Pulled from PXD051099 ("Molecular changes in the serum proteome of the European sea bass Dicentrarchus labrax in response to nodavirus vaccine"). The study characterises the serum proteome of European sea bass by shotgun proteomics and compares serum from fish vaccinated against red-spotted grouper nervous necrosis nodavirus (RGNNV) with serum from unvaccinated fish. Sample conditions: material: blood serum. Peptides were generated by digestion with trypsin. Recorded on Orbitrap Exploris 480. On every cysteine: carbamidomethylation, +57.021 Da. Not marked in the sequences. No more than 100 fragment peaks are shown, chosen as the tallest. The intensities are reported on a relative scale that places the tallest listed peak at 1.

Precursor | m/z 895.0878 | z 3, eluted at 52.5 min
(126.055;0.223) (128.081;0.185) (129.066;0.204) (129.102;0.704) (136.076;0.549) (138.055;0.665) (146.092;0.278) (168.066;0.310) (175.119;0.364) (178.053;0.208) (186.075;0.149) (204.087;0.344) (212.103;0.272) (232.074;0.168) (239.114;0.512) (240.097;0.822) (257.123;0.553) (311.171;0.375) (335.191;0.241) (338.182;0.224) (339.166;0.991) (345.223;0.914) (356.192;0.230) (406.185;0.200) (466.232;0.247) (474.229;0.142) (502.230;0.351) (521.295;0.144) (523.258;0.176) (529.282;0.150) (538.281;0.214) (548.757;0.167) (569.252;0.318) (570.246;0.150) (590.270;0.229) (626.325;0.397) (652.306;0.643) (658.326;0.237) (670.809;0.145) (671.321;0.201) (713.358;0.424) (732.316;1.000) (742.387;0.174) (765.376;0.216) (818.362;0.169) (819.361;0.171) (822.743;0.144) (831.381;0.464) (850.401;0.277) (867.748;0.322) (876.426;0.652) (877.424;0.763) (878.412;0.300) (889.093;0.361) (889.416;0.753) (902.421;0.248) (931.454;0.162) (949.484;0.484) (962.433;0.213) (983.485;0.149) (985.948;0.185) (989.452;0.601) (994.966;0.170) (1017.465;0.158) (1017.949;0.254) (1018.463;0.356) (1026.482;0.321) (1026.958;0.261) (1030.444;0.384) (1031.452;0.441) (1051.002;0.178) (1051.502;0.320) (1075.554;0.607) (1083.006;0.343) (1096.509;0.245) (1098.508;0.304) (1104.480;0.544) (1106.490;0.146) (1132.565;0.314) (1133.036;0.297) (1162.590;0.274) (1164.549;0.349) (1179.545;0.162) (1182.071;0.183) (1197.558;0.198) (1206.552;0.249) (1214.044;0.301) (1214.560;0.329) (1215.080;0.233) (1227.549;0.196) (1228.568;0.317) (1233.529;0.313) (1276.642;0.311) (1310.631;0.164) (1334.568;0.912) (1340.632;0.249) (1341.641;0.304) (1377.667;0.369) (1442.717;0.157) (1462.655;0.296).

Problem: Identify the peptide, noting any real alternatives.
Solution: QQVYLQM[Oxidation]NSLKTEDSAVYYCAR (prob. 99%)

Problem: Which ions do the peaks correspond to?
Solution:
m/z 175.119: y1
m/z 406.185: y3
m/z 569.252: y4
m/z 732.316: y5
m/z 831.381: y6
m/z 902.421: y7
m/z 989.452: y8
m/z 1104.480: y9
m/z 1233.529: y10
m/z 1334.568: y11
m/z 1462.655: y12
m/z 962.433: y16^2
m/z 1083.006: y18^2
m/z 1164.549: y19^2
m/z 257.123: b2
m/z 356.192: b3
m/z 1017.465: y17-H2O^2
m/z 1017.949: y17-NH3^2
m/z 1051.002: y18-CH4SO^2
m/z 239.114: b2-H2O
m/z 240.097: b2-NH3
m/z 338.182: b3-H2O
m/z 339.166: b3-NH3
m/z 502.230: b4-NH3
m/z 742.387: b6-H2O
m/z 889.093: precursor-H2O^3
m/z 889.416: precursor-NH3^3
m/z 136.076: immonium Y
m/z 1051.502: y18-CH4SO^2 isotope

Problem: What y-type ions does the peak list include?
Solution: y1, y3, y4, y5, y6, y7, y8, y9, y10, y11, y12, y16, y18 and y19.

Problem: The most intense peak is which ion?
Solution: m/z 732.316 is identified as y5, representing the last 5 residues (YYCAR), charge 1+.